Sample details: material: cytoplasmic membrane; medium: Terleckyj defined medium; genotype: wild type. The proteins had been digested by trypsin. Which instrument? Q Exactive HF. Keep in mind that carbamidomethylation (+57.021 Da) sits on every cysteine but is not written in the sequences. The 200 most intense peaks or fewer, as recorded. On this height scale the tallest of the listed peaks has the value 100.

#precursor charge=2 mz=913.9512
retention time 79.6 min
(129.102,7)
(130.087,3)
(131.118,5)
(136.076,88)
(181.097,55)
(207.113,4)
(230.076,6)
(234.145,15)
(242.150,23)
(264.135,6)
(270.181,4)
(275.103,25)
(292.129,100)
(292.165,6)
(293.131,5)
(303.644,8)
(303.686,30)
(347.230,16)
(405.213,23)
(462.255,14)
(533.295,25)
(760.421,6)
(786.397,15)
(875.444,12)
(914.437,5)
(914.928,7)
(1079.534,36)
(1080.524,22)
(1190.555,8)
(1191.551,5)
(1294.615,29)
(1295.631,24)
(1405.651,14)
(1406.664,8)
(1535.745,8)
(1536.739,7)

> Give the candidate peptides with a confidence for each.
  YQLQSQGFDNIADLSK	99%

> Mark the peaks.
b2	292.129
imm Y	136.076
y10	1079.534
b11	1294.615
y5	533.295
b2-NH3	275.103
b3	405.213
internal QL	242.150
y3	347.230
y2	234.145
y13-NH3	1405.651
y4	462.255
y8	875.444
y11-NH3	1190.555
y13-NH3 isotope	1406.664
y1-H2O	129.102
y7	760.421
a2	264.135
internal DN	230.076
b2 isotope	293.131
y11-NH3 isotope	1191.551
y1-NH3	130.087